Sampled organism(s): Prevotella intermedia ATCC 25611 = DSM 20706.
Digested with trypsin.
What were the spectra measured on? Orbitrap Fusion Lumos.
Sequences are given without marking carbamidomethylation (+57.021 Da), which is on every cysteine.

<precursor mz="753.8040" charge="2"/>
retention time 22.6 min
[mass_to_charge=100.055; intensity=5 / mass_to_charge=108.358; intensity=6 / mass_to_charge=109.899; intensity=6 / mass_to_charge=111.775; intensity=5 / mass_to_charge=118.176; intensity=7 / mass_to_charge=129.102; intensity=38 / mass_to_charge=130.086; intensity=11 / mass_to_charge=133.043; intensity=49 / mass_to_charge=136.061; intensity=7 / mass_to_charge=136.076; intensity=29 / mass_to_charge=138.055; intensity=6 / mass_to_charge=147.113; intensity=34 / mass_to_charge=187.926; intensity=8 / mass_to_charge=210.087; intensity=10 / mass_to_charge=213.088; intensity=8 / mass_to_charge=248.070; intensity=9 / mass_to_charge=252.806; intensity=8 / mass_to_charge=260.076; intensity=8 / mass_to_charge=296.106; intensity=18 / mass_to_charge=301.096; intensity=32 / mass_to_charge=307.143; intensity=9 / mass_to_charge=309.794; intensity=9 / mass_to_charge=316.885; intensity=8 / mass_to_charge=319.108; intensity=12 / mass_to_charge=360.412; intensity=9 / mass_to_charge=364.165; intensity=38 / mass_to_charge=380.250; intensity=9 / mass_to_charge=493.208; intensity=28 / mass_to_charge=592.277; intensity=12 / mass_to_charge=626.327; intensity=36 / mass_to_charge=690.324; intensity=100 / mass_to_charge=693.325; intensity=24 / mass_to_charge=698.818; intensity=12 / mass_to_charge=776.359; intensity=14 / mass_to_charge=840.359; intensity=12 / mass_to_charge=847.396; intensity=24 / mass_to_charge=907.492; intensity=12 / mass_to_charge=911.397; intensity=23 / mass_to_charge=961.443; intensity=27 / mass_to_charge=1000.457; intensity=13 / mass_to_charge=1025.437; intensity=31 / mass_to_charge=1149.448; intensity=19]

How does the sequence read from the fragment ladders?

Precursor m/z 753.8040 at 2+ works out to 1505.593 Da neutral mass.

y ions, from the C-terminus, starting at water plus a proton (19.018):
y1 147.113: +128.095 = K
y2 307.143: +160.030 = C(+57.02)
y3 364.165: +57.022 = G
y4 493.208: +129.043 = E
y5 592.277: +99.069 = V
y6 693.325: +101.048 = T
y7 840.359: +147.034 = M(+15.99)
y8 911.397: +71.038 = A
y9 1025.437: +114.040 = N
Subtracting the last y ion from MH+: 481.16 = an unread stretch

What the steps support is [gap 481.16]NAM[+15.9949]TVEGCK; they leave the rest open.

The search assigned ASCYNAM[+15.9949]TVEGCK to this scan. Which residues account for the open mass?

ASC[+57.0215]Y accounts for the 481.16 gap (calc. 481.163).
The whole peptide comes to 1505.595 Da, against 1505.593 measured.

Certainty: 99%
Peaks accounted for: 133.043 = imm. C(cam), 364.165 = y3, 129.102 = y1-H2O, 147.113 = y1, 301.096 = b3-H2O, 1025.437 = y9, 136.076 = imm. Y, 493.208 = y4, 961.443 = y9-CH4SO, 847.396 = y8-CH4SO, 693.325 = y6, 911.397 = y8, 776.359 = y7-CH4SO, 319.108 = b3, 592.277 = y5, 840.359 = y7, 130.086 = y1-NH3, 307.143 = y2